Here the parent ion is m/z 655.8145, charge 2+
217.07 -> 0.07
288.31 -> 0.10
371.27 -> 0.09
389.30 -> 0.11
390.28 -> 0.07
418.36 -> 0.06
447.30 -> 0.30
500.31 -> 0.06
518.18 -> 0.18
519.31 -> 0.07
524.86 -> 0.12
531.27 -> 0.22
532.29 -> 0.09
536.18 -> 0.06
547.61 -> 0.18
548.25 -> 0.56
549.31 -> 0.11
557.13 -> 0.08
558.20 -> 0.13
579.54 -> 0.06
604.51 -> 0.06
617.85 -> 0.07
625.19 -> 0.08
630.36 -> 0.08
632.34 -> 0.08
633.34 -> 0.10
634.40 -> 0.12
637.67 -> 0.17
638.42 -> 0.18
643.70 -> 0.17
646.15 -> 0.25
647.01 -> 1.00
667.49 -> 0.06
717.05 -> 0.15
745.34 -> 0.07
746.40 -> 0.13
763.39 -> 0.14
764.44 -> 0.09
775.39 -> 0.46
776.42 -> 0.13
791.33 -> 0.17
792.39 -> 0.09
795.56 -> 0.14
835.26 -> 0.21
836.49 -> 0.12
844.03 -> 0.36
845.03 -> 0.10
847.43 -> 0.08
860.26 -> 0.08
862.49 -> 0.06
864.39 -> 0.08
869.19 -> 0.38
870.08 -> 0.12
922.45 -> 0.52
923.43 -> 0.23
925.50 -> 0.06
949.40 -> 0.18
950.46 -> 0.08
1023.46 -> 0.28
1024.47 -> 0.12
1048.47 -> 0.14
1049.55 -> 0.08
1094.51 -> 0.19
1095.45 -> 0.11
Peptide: TDATFNITGGADK
How sure: 99%
PTMs: none | Calculated mass: 1309.6150 Da | Mass error: -0.4 ppm | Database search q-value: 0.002 | Precursor neutral mass: 1309.614 Da
Fragment assignments: [(447.30, "y5"), (548.25, "y6"), (775.39, "y8"), (922.45, "y9"), (1023.46, "y10"), (1094.51, "y11"), (217.07, "b2"), (389.30, "b4"), (536.18, "b5"), (763.39, "b7"), (864.39, "b8"), (531.27, "y6-NH3"), (518.18, "b5-H2O"), (632.34, "b6-H2O"), (745.34, "b7-H2O"), (746.40, "b7-NH3"), (847.43, "b8-NH3"), (647.01, "p-H2O 2+"), (519.31, "b5-H2O 13C"), (532.29, "y6-NH3 13C"), (549.31, "y6 13C"), (764.44, "b7 13C"), (776.42, "y8 13C"), (923.43, "y9 13C"), (1024.47, "y10 13C"), (1095.45, "y11 13C")]

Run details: Organisms in this study: Bathymodiolus thermophilus and Bathymodiolus azoricus. Recorded for this sample: material: gill tissue. Cleavage enzyme: trypsin. Fragment masses are of low resolution, good to about 0.5 m/z.